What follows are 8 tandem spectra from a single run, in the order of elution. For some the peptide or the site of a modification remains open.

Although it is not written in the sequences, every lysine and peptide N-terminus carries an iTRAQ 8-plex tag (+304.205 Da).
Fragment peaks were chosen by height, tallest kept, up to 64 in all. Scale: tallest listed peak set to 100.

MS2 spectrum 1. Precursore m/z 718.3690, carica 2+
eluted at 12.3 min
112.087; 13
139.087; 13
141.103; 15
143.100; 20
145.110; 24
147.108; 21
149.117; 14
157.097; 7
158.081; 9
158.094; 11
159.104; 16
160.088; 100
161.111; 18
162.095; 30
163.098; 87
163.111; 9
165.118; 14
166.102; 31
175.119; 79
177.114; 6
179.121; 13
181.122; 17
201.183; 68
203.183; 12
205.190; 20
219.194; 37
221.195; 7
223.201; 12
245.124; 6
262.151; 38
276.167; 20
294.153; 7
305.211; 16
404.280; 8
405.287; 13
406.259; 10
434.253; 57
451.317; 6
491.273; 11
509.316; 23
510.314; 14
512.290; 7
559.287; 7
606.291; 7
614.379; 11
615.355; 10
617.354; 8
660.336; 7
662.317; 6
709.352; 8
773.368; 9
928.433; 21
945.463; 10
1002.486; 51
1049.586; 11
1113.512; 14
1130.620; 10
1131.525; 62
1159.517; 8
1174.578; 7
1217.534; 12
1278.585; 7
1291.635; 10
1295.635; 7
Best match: EGPELTNESR
Reliability: very strong
Could also be: none
Calculated mass: 1434.7257 Da
Intensity explained: 27%
Precursor neutral mass: 1434.723 Da
Ions assigned:
112.087; 13 = immonium R-NH3
139.087; 13 = none
141.103; 15 = none
143.100; 20 = none
145.110; 24 = none
147.108; 21 = none
149.117; 14 = none
157.097; 7 = none
158.081; 9 = none
158.094; 11 = y1-NH3+
159.104; 16 = none
160.088; 100 = none
161.111; 18 = none
162.095; 30 = none
163.098; 87 = none
163.111; 9 = none
165.118; 14 = none
166.102; 31 = none
175.119; 79 = y1+
177.114; 6 = none
179.121; 13 = none
181.122; 17 = none
201.183; 68 = none
203.183; 12 = none
205.190; 20 = none
219.194; 37 = none
221.195; 7 = none
223.201; 12 = none
245.124; 6 = y2-NH3+
262.151; 38 = y2+
276.167; 20 = none
294.153; 7 = none
305.211; 16 = tag ion
404.280; 8 = none
405.287; 13 = none
406.259; 10 = a1+
434.253; 57 = b1+
451.317; 6 = none
491.273; 11 = b2+
509.316; 23 = none
510.314; 14 = none
512.290; 7 = none
559.287; 7 = none
606.291; 7 = y5+
614.379; 11 = none
615.355; 10 = none
617.354; 8 = none
660.336; 7 = none
662.317; 6 = none
709.352; 8 = precursor-H2O++
773.368; 9 = none
928.433; 21 = y8-NH3+
945.463; 10 = y8+
1002.486; 51 = y9+
1049.586; 11 = none
1113.512; 14 = none
1130.620; 10 = none
1131.525; 62 = none
1159.517; 8 = none
1174.578; 7 = b8+
1217.534; 12 = none
1278.585; 7 = none
1291.635; 10 = none
1295.635; 7 = none

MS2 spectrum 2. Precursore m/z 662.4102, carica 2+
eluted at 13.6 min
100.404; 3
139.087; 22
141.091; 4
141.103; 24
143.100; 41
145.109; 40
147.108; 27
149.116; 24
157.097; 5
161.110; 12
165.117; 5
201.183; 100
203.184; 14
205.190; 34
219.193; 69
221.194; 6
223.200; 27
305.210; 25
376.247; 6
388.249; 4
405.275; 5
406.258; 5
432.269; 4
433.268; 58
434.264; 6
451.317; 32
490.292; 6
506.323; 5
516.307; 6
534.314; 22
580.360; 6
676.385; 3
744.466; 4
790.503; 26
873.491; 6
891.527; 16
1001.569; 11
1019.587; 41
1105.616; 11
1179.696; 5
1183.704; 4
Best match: ATGLPEK
Reliability: strong
Could also be: none
Calculated mass: 1322.8019 Da
Intensity explained: 18%
Precursor neutral mass: 1322.806 Da
Ions assigned:
100.404; 3 = none
139.087; 22 = none
141.091; 4 = none
141.103; 24 = none
143.100; 41 = none
145.109; 40 = none
147.108; 27 = none
149.116; 24 = none
157.097; 5 = none
161.110; 12 = none
165.117; 5 = none
201.183; 100 = none
203.184; 14 = none
205.190; 34 = none
219.193; 69 = none
221.194; 6 = none
223.200; 27 = none
305.210; 25 = tag ion
376.247; 6 = b1+
388.249; 4 = none
405.275; 5 = none
406.258; 5 = none
432.269; 4 = none
433.268; 58 = none
434.264; 6 = none
451.317; 32 = y1+
490.292; 6 = none
506.323; 5 = a3+
516.307; 6 = b3-H2O+
534.314; 22 = b3+
580.360; 6 = y2+
676.385; 3 = none
744.466; 4 = b5+
790.503; 26 = y4+
873.491; 6 = b6+
891.527; 16 = none
1001.569; 11 = none
1019.587; 41 = none
1105.616; 11 = none
1179.696; 5 = none
1183.704; 4 = none

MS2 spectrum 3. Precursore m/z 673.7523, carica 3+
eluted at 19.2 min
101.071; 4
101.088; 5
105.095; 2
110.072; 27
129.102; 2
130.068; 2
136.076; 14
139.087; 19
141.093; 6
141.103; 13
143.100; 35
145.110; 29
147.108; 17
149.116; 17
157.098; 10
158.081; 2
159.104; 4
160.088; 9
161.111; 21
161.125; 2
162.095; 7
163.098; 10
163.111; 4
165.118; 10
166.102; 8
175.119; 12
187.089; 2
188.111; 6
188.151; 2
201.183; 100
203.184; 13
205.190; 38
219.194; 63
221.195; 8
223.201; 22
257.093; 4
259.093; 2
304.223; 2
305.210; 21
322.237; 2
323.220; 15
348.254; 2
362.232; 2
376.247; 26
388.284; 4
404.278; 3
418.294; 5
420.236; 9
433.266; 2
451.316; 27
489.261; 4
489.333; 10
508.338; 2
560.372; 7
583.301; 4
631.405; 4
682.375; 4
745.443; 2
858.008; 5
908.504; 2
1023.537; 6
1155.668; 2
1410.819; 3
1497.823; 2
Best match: ALAAGGYDLKK
Reliability: strong
Could also be: none
Calculated mass: 2018.2292 Da
Intensity explained: 17%
Precursor neutral mass: 2018.235 Da
Ions assigned:
101.071; 4 = none
101.088; 5 = none
105.095; 2 = none
110.072; 27 = none
129.102; 2 = none
130.068; 2 = none
136.076; 14 = immonium Y
139.087; 19 = none
141.093; 6 = none
141.103; 13 = none
143.100; 35 = none
145.110; 29 = none
147.108; 17 = none
149.116; 17 = none
157.098; 10 = none
158.081; 2 = none
159.104; 4 = none
160.088; 9 = none
161.111; 21 = none
161.125; 2 = none
162.095; 7 = none
163.098; 10 = none
163.111; 4 = none
165.118; 10 = none
166.102; 8 = none
175.119; 12 = none
187.089; 2 = none
188.111; 6 = none
188.151; 2 = none
201.183; 100 = none
203.184; 13 = none
205.190; 38 = none
219.194; 63 = none
221.195; 8 = none
223.201; 22 = none
257.093; 4 = none
259.093; 2 = none
304.223; 2 = none
305.210; 21 = tag ion
322.237; 2 = none
323.220; 15 = none
348.254; 2 = a1+
362.232; 2 = none
376.247; 26 = b1+
388.284; 4 = none
404.278; 3 = none
418.294; 5 = none
420.236; 9 = none
433.266; 2 = none
451.316; 27 = y1+
489.261; 4 = none
489.333; 10 = b2+
508.338; 2 = none
560.372; 7 = b3+
583.301; 4 = none
631.405; 4 = b4+
682.375; 4 = none
745.443; 2 = b6+
858.008; 5 = none
908.504; 2 = b7+
1023.537; 6 = b8+
1155.668; 2 = none
1410.819; 3 = none
1497.823; 2 = none

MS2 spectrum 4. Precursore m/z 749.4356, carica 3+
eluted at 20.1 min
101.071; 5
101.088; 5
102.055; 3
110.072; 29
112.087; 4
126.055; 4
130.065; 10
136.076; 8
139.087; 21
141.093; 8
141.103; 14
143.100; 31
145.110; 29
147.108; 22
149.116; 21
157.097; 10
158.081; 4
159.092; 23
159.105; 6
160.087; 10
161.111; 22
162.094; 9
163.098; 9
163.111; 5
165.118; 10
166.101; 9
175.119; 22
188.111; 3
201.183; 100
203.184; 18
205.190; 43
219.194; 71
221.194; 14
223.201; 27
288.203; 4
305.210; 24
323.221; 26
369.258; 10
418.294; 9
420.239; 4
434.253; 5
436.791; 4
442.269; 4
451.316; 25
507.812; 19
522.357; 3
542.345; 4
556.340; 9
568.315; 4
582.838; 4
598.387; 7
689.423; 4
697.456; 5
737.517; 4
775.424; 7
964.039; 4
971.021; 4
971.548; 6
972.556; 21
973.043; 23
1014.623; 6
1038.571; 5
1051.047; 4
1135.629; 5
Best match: KYGGPPPEDVFK
Reliability: strong
Could also be: none
Calculated mass: 2245.2875 Da
Intensity explained: 16%
Precursor neutral mass: 2245.285 Da
Ions assigned:
101.071; 5 = none
101.088; 5 = none
102.055; 3 = immonium E
110.072; 29 = none
112.087; 4 = none
126.055; 4 = none
130.065; 10 = none
136.076; 8 = immonium Y
139.087; 21 = none
141.093; 8 = none
141.103; 14 = none
143.100; 31 = none
145.110; 29 = none
147.108; 22 = none
149.116; 21 = none
157.097; 10 = none
158.081; 4 = none
159.092; 23 = none
159.105; 6 = none
160.087; 10 = none
161.111; 22 = none
162.094; 9 = none
163.098; 9 = none
163.111; 5 = none
165.118; 10 = none
166.101; 9 = none
175.119; 22 = none
188.111; 3 = none
201.183; 100 = none
203.184; 18 = none
205.190; 43 = none
219.194; 71 = none
221.194; 14 = none
223.201; 27 = none
288.203; 4 = none
305.210; 24 = tag ion
323.221; 26 = none
369.258; 10 = b1++
418.294; 9 = none
420.239; 4 = none
434.253; 5 = none
436.791; 4 = none
442.269; 4 = none
451.316; 25 = y1+
507.812; 19 = b4++
522.357; 3 = none
542.345; 4 = none
556.340; 9 = b5++
568.315; 4 = y7++
582.838; 4 = none
598.387; 7 = y2+
689.423; 4 = none
697.456; 5 = y3+
737.517; 4 = b1+
775.424; 7 = b9++
964.039; 4 = none
971.021; 4 = none
971.548; 6 = none
972.556; 21 = none
973.043; 23 = none
1014.623; 6 = b4+
1038.571; 5 = y6+
1051.047; 4 = none
1135.629; 5 = y7+

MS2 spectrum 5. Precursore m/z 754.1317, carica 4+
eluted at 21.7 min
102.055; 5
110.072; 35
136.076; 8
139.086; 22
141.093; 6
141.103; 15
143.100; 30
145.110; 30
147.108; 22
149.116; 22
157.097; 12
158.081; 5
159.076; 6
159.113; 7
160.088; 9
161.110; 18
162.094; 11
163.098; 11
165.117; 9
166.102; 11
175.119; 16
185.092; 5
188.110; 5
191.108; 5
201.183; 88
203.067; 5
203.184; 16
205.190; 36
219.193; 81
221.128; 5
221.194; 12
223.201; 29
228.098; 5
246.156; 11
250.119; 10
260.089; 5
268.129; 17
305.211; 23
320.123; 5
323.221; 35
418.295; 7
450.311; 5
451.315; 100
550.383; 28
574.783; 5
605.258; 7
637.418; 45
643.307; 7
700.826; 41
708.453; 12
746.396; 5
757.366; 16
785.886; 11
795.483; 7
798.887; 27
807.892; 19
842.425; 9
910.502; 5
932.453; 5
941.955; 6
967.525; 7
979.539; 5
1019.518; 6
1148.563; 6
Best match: NREWEEHDLTPSTFGDSASVK
Reliability: very strong
Could also be: none
Calculated mass: 3012.5039 Da
Intensity explained: 38%
Precursor neutral mass: 3012.498 Da
Ions assigned:
102.055; 5 = immonium E
110.072; 35 = immonium H
136.076; 8 = none
139.086; 22 = none
141.093; 6 = none
141.103; 15 = none
143.100; 30 = none
145.110; 30 = none
147.108; 22 = none
149.116; 22 = none
157.097; 12 = none
158.081; 5 = none
159.076; 6 = none
159.113; 7 = none
160.088; 9 = none
161.110; 18 = none
162.094; 11 = none
163.098; 11 = none
165.117; 9 = none
166.102; 11 = none
175.119; 16 = none
185.092; 5 = none
188.110; 5 = none
191.108; 5 = none
201.183; 88 = none
203.067; 5 = none
203.184; 16 = none
205.190; 36 = none
219.193; 81 = none
221.128; 5 = none
221.194; 12 = none
223.201; 29 = none
228.098; 5 = none
246.156; 11 = none
250.119; 10 = none
260.089; 5 = internal GDS
268.129; 17 = none
305.211; 23 = tag ion
320.123; 5 = internal FGD
323.221; 35 = none
418.295; 7 = none
450.311; 5 = none
451.315; 100 = y1+
550.383; 28 = y2+
574.783; 5 = b6++
605.258; 7 = internal PSTFGD
637.418; 45 = y3+
643.307; 7 = b7++
700.826; 41 = b8++
708.453; 12 = y4+
746.396; 5 = none
757.366; 16 = b9++
785.886; 11 = none
795.483; 7 = y5+
798.887; 27 = b10-H2O++
807.892; 19 = b10++
842.425; 9 = none
910.502; 5 = y6+
932.453; 5 = none
941.955; 6 = b13-NH3++
967.525; 7 = y7+
979.539; 5 = none
1019.518; 6 = b5+
1148.563; 6 = b6+

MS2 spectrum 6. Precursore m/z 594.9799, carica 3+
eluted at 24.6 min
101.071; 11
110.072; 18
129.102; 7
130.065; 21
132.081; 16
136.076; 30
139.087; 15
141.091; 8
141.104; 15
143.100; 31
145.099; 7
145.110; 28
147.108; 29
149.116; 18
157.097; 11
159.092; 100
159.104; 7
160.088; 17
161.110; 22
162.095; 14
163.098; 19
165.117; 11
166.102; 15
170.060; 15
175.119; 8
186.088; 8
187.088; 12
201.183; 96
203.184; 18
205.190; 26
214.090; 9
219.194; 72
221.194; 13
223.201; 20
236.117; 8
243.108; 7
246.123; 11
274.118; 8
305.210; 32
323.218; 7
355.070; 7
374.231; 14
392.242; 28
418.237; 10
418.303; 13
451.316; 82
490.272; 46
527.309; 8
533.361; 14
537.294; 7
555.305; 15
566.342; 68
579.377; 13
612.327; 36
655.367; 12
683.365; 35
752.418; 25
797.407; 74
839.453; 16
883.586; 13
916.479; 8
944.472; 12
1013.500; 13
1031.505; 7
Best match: SYGANFSWDK
Reliability: very strong
Could also be: none
Calculated mass: 1781.9198 Da
Intensity explained: 43%
Precursor neutral mass: 1781.918 Da
Ions assigned:
101.071; 11 = none
110.072; 18 = none
129.102; 7 = none
130.065; 21 = none
132.081; 16 = none
136.076; 30 = immonium Y
139.087; 15 = none
141.091; 8 = none
141.104; 15 = none
143.100; 31 = none
145.099; 7 = none
145.110; 28 = none
147.108; 29 = none
149.116; 18 = none
157.097; 11 = none
159.092; 100 = immonium W
159.104; 7 = none
160.088; 17 = none
161.110; 22 = none
162.095; 14 = none
163.098; 19 = none
165.117; 11 = none
166.102; 15 = none
170.060; 15 = none
175.119; 8 = none
186.088; 8 = none
187.088; 12 = none
201.183; 96 = none
203.184; 18 = none
205.190; 26 = none
214.090; 9 = none
219.194; 72 = none
221.194; 13 = none
223.201; 20 = none
236.117; 8 = none
243.108; 7 = internal GAN
246.123; 11 = none
274.118; 8 = none
305.210; 32 = tag ion
323.218; 7 = none
355.070; 7 = none
374.231; 14 = none
392.242; 28 = b1+
418.237; 10 = none
418.303; 13 = none
451.316; 82 = y1+
490.272; 46 = none
527.309; 8 = a2+
533.361; 14 = none
537.294; 7 = b2-H2O+
555.305; 15 = b2+
566.342; 68 = y2+
579.377; 13 = none
612.327; 36 = b3+
655.367; 12 = a4+
683.365; 35 = b4+
752.418; 25 = y3+
797.407; 74 = b5+
839.453; 16 = y4+
883.586; 13 = none
916.479; 8 = a6+
944.472; 12 = b6+
1013.500; 13 = b7-H2O+
1031.505; 7 = b7+

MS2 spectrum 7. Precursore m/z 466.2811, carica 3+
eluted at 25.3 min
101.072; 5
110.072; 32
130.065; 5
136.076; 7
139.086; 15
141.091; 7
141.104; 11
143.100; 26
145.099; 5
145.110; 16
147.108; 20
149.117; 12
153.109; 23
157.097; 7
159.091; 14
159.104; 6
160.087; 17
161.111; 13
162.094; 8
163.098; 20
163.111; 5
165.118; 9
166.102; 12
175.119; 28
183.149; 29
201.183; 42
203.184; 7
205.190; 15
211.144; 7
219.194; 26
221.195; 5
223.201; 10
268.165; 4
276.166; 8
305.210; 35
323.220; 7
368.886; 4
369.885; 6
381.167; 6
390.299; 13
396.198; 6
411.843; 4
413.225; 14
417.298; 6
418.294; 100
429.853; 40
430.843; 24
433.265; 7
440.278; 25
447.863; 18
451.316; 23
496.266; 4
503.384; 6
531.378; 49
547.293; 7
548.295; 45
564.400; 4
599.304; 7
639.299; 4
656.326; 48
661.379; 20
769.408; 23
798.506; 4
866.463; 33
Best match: ILPLGWHTR
Reliability: weak
Could also be: LLPLGWHTR, weak
Precursor neutral mass: 1395.821 Da
Ions assigned under the best match:
101.072; 5 = none
110.072; 32 = immonium H
130.065; 5 = none
136.076; 7 = none
139.086; 15 = none
141.091; 7 = none
141.104; 11 = none
143.100; 26 = none
145.099; 5 = none
145.110; 16 = none
147.108; 20 = none
149.117; 12 = none
153.109; 23 = none
157.097; 7 = none
159.091; 14 = immonium W
159.104; 6 = none
160.087; 17 = none
161.111; 13 = none
162.094; 8 = none
163.098; 20 = none
163.111; 5 = none
165.118; 9 = none
166.102; 12 = none
175.119; 28 = y1+
183.149; 29 = none
201.183; 42 = none
203.184; 7 = none
205.190; 15 = none
211.144; 7 = none
219.194; 26 = none
221.195; 5 = none
223.201; 10 = none
268.165; 4 = internal PLG
276.166; 8 = y2+
305.210; 35 = tag ion
323.220; 7 = none
368.886; 4 = none
369.885; 6 = none
381.167; 6 = internal GWH
390.299; 13 = a1+
396.198; 6 = y3-NH3+
411.843; 4 = none
413.225; 14 = y3+
417.298; 6 = none
418.294; 100 = b1+
429.853; 40 = none
430.843; 24 = none
433.265; 7 = none
440.278; 25 = none
447.863; 18 = none
451.316; 23 = none
496.266; 4 = none
503.384; 6 = a2+
531.378; 49 = b2+
547.293; 7 = none
548.295; 45 = none
564.400; 4 = none
599.304; 7 = y4+
639.299; 4 = y5-NH3+
656.326; 48 = y5+
661.379; 20 = none
769.408; 23 = y6+
798.506; 4 = none
866.463; 33 = y7+

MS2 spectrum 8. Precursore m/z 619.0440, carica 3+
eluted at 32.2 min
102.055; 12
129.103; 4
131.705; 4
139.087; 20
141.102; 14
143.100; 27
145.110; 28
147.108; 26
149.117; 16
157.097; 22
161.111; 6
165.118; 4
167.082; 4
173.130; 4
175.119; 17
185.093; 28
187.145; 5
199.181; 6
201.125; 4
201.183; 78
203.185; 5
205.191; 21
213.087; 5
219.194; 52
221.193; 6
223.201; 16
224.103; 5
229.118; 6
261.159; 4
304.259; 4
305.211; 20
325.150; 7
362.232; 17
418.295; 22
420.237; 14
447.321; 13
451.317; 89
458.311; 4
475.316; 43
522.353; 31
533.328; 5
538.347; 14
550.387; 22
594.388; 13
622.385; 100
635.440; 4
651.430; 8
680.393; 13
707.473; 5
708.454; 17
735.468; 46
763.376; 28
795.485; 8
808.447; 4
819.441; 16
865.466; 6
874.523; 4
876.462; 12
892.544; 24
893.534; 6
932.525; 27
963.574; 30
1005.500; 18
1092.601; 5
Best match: GLFIIDPSGTVK
Reliability: very strong
Could also be: none
Calculated mass: 1854.1076 Da
Intensity explained: 40%
Precursor neutral mass: 1854.110 Da
Ions assigned:
102.055; 12 = none
129.103; 4 = none
131.705; 4 = none
139.087; 20 = none
141.102; 14 = none
143.100; 27 = none
145.110; 28 = none
147.108; 26 = none
149.117; 16 = none
157.097; 22 = none
161.111; 6 = none
165.118; 4 = none
167.082; 4 = none
173.130; 4 = none
175.119; 17 = none
185.093; 28 = none
187.145; 5 = none
199.181; 6 = none
201.125; 4 = none
201.183; 78 = none
203.185; 5 = none
205.191; 21 = none
213.087; 5 = none
219.194; 52 = none
221.193; 6 = none
223.201; 16 = none
224.103; 5 = none
229.118; 6 = none
261.159; 4 = none
304.259; 4 = none
305.211; 20 = tag ion
325.150; 7 = none
362.232; 17 = b1+
418.295; 22 = none
420.237; 14 = none
447.321; 13 = a2+
451.317; 89 = y1+
458.311; 4 = none
475.316; 43 = b2+
522.353; 31 = none
533.328; 5 = none
538.347; 14 = none
550.387; 22 = y2+
594.388; 13 = a3+
622.385; 100 = b3+
635.440; 4 = none
651.430; 8 = y3+
680.393; 13 = none
707.473; 5 = a4+
708.454; 17 = y4+
735.468; 46 = b4+
763.376; 28 = none
795.485; 8 = y5+
808.447; 4 = none
819.441; 16 = none
865.466; 6 = none
874.523; 4 = y6-H2O+
876.462; 12 = none
892.544; 24 = y6+
893.534; 6 = none
932.525; 27 = none
963.574; 30 = b6+
1005.500; 18 = none
1092.601; 5 = none

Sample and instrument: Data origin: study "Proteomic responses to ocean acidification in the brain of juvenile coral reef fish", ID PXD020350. The sample was prepared from Acanthochromis polyacanthus. The digest was prepared with trypsin. Instrument = Q Exactive HF.